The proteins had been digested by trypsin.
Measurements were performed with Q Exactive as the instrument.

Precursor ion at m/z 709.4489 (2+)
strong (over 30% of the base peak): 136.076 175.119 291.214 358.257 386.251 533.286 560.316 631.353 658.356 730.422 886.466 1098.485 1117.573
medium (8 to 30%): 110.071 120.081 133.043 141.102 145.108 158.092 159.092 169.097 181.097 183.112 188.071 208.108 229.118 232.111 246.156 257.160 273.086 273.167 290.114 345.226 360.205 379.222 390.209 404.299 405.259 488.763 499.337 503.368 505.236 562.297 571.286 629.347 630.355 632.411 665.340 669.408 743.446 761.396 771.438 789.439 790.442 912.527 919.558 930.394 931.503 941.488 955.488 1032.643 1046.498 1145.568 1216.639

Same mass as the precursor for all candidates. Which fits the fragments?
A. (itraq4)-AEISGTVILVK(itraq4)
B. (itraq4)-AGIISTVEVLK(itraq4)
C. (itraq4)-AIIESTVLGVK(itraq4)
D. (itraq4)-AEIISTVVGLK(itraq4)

Option B, (itraq4)-AGIISTVEVLK(itraq4). Series b and y, matched ions: 3 for A, 9 for B, 1 for C and 2 for D.

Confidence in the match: 99%
Interpreted peaks: 145.108 tag ion, 273.167 b2, 291.214 y1, 358.257 a3, 386.251 b3, 404.299 y2, 499.337 b4, 503.368 y3, 632.411 y4, 669.408 b6-H2O, 919.558 y7, 1032.643 y8